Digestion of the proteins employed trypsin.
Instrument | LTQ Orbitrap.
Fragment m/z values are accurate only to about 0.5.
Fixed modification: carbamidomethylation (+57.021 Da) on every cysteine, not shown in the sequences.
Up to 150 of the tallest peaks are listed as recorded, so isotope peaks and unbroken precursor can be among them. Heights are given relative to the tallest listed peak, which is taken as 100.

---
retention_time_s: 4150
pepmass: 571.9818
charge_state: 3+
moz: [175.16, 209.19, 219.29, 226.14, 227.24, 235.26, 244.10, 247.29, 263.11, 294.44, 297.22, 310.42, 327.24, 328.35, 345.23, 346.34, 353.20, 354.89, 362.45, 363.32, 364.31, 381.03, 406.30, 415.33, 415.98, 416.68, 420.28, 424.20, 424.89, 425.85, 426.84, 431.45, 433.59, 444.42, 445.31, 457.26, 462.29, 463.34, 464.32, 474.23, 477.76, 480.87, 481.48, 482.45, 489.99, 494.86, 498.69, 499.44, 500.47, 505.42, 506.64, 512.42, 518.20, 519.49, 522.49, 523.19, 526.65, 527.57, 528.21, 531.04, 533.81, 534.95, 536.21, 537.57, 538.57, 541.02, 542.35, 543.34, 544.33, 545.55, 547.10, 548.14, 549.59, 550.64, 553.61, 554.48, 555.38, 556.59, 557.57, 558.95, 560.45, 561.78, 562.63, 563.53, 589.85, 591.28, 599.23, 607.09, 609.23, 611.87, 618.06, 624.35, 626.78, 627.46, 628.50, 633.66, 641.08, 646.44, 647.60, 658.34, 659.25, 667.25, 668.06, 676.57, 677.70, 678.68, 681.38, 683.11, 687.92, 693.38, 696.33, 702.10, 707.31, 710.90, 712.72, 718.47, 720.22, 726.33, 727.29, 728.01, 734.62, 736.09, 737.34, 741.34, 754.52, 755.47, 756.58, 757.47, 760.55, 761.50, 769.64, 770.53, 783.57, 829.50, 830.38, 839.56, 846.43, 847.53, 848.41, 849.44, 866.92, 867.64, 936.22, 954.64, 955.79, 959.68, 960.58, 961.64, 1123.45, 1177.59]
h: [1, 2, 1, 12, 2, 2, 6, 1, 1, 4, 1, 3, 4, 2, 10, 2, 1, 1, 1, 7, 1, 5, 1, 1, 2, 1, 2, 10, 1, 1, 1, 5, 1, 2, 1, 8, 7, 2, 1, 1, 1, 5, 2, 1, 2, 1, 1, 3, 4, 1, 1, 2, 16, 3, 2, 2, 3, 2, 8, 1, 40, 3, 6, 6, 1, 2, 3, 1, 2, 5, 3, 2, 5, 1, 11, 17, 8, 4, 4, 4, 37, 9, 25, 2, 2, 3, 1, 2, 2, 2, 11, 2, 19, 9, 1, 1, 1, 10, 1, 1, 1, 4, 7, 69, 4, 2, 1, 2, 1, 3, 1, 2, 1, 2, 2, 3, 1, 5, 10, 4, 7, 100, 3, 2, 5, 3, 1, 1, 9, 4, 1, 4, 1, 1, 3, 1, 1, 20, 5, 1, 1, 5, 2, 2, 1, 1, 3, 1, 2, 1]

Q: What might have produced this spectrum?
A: DK[Label:13C(6)]LVEYISNQSHLR[Label:13C(6)] [confident]

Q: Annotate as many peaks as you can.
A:
345.23,b3-H2O
363.32,b3
364.31,b3 13C
424.20,y7++
431.45,y3
462.29,b4
463.34,b4 13C
480.87,y8++
518.20,y4
533.81,y13+++
553.61,y9-H2O++
562.63,y9++
618.06,y10-H2O++
626.78,y10++
646.44,y5
647.60,y5 13C
676.57,y11++
710.90,b12++
754.52,b6
755.47,b6 13C
760.55,y6
761.50,y6 13C
847.53,y7
848.41,y7 13C
867.64,b7
954.64,b8
955.79,b8 13C
960.58,y8
961.64,y8 13C

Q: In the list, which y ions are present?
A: y3, y4, y5, y6, y7, y8, y9, y10, y11 and y13.

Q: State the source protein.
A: Carboxypeptidase S (CPS1, P27614), residues 373 to 386.

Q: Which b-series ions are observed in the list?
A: b3, b4, b6, b7, b8 and b12.